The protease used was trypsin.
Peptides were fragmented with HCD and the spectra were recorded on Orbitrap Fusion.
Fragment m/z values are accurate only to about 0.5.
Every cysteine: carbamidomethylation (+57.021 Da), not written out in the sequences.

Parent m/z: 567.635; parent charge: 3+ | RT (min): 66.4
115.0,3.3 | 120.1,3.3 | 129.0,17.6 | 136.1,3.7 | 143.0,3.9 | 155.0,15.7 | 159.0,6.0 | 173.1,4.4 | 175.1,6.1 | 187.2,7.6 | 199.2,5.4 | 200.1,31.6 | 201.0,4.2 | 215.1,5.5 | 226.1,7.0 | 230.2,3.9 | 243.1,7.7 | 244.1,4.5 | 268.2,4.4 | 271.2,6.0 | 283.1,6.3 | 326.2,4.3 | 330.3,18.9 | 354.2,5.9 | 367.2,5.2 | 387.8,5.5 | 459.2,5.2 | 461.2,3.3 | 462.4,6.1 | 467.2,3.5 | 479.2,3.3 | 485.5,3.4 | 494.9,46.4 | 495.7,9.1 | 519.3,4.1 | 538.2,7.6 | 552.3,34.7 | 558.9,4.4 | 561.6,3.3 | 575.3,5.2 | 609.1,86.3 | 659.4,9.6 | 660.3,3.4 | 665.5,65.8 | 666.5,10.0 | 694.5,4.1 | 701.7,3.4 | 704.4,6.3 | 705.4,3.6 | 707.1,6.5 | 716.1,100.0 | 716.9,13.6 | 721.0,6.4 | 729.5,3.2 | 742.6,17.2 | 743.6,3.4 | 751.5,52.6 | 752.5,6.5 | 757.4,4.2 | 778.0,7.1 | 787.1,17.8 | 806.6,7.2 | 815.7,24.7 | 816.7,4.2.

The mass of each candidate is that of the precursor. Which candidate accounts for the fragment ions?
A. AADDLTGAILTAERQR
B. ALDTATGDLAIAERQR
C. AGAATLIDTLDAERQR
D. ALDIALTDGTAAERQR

C (AGAATLIDTLDAERQR). Matches among the b and y ions: 7 for A, 8 for B, 18 for C and 9 for D.

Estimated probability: 0.99
Assigned peaks: {"y1": 175.1, "y3": 459.2, "y5": 659.4, "y8 2+": 494.9, "y9 2+": 552.3, "y10 2+": 609.1, "y11 2+": 665.5, "y12 2+": 716.1, "y13 2+": 751.5, "y14 2+": 787.1, "y15 2+": 815.7, "b2": 129.0, "b3": 200.1, "b4": 271.2, "y13-H2O 2+": 742.6, "b5-H2O": 354.2, "b6-H2O": 467.2, "y5 2+ or y8 3+": 330.3, "y5 isotope": 660.3}